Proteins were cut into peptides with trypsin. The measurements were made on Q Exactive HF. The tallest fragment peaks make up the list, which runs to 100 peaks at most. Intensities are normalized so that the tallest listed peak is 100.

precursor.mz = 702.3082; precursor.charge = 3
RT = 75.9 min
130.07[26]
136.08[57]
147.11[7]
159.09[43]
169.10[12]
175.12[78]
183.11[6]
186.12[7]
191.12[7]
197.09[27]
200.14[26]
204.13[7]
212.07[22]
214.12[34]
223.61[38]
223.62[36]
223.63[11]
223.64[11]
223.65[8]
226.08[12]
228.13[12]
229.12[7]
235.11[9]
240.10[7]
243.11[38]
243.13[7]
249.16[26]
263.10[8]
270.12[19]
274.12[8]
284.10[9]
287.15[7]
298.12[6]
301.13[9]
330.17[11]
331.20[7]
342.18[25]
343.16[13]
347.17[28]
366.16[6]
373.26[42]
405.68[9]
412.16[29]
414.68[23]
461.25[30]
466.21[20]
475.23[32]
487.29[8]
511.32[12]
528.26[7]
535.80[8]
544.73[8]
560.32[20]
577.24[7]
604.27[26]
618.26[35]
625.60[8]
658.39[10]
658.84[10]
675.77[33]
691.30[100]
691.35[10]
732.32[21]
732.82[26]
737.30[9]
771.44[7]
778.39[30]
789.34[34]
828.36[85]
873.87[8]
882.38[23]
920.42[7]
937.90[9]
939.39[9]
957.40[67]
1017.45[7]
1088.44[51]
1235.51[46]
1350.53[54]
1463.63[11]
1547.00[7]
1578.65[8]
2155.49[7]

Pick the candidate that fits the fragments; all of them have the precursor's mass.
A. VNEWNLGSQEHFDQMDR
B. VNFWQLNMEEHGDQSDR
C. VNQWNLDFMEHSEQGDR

Best fit: C
Matching the b and y ions to the spectrum gives 3 for A, 2 for B and 21 for C.

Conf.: 99%
Annotated peaks: 159.09 = imm(W); 175.12 = y1; 186.12 = a2; 197.09 = b2-NH3; 200.14 = internal NL-CO; 214.12 = b2; 228.13 = internal NL; 229.12 = internal LD; 235.11 = internal DF-CO; 243.11 = internal NQ; 263.10 = internal DF; 301.13 = internal WN; 342.18 = b3; 343.16 = internal NLD; 347.17 = y3; 405.68 = y7-H2O++; 414.68 = y7++; 475.23 = y4; 528.26 = b4; 544.73 = y9++; 604.27 = y5; 618.26 = y10++; 675.77 = y11++; 691.30 = y6; 732.32 = y12++; 732.82 = y12++ isotope; 789.34 = y13++; 828.36 = y7; 873.87 = y14-NH3++; 882.38 = y14++; 937.90 = y15-NH3++; 939.39 = y8-H2O; 957.40 = y8; 1088.44 = y9; 1235.51 = y10; 1350.53 = y11; 1463.63 = y12